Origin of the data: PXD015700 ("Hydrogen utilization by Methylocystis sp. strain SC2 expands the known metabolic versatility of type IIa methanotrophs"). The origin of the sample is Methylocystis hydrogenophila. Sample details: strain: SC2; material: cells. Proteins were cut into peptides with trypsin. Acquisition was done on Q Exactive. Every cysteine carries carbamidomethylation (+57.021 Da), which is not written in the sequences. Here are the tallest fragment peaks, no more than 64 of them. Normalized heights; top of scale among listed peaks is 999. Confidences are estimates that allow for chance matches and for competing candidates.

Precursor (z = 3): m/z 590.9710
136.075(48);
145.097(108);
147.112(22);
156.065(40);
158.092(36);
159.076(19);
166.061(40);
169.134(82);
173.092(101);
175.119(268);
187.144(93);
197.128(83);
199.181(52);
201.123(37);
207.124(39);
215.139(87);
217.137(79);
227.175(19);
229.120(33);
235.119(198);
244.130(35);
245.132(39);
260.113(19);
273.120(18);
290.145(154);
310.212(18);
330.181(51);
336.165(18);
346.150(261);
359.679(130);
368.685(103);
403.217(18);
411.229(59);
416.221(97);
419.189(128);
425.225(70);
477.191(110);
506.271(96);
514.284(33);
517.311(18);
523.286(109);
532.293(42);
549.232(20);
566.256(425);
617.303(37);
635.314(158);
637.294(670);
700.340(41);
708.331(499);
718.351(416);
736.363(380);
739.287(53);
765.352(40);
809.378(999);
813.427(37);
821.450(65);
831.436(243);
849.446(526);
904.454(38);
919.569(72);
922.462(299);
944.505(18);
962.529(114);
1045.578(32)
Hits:
* PHTGLETLITAAFEDR (secure)
Mods: none
Formula: C78H123N21O26
Calculated mass: 1769.8948 Da
Cleavages seen: 13 of 15
Protein: 2,3,4,5-tetrahydropyridine-2,6-dicarboxylate N-succinyltransferase (dapD, A0A9W6GT98)
Residues: 2-17
Marked peaks: int. TA-CO 145.10; y1-NH3 158.09; int. TG 159.08; int. TA 173.09; y1 175.12; int. TL-CO 187.14; int. TL-H2O 197.13; int. LI-CO 199.18; a2 207.12; int. TL 215.14; int. LI 227.18; b2 235.12; int. TAA 244.13; y2-NH3 273.12; y2 290.15; b3 336.17; b7-H2O++ 359.68; b7++ 368.69; b8-H2O++ 416.22; y3 419.19; b8++ 425.23; b5 506.27; b10-H2O++ 523.29; b10++ 532.29; y4-NH3 549.23; y4 566.26; b6-H2O 617.30; b6 635.31; y5 637.29; y6 708.33; b7-H2O 718.35; b7 736.36; y7 809.38; a8 821.45; b8-H2O 831.44; b8 849.45; y8-H2O 904.45; y8 922.46; b9 962.53